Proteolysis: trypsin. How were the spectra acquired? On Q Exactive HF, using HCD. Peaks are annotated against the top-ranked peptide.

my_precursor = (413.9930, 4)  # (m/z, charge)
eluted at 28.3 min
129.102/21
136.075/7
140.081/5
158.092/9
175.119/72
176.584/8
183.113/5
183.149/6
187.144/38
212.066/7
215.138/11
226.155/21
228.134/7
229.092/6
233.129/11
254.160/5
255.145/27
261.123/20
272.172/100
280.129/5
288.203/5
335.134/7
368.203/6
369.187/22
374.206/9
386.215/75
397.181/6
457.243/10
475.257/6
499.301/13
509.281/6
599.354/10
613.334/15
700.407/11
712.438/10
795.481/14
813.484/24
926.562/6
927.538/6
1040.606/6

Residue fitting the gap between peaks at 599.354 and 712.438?
Observed 113.084, residue mass 113.084, matched to leucine or isoleucine (L/I).

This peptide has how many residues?
It contains 14 residues.

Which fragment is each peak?
175.119 is y1, 272.172 is y2, 386.215 is y3, 499.301 is y4, 613.334 is y5, 599.354 is b5, 712.438 is b6, 813.484 is b7, 926.562 is b8, 1040.606 is b9, 158.092 is y1-17, 254.160 is y2-18, 255.145 is y2-17, 368.203 is y3-18, 369.187 is y3-17, 795.481 is b7-18, 183.149 is a2, 187.144 is int IT-28, 215.138 is int IT, 226.155 is int PK, 228.134 is int IN, 229.092 is int NN, 233.129 is int PY-28, 261.123 is int PY, 374.206 is int PYI, 475.257 is int PYIT, 136.075 is imm. Y

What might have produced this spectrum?
  LPKPYITINNLNPR | near certain, 99%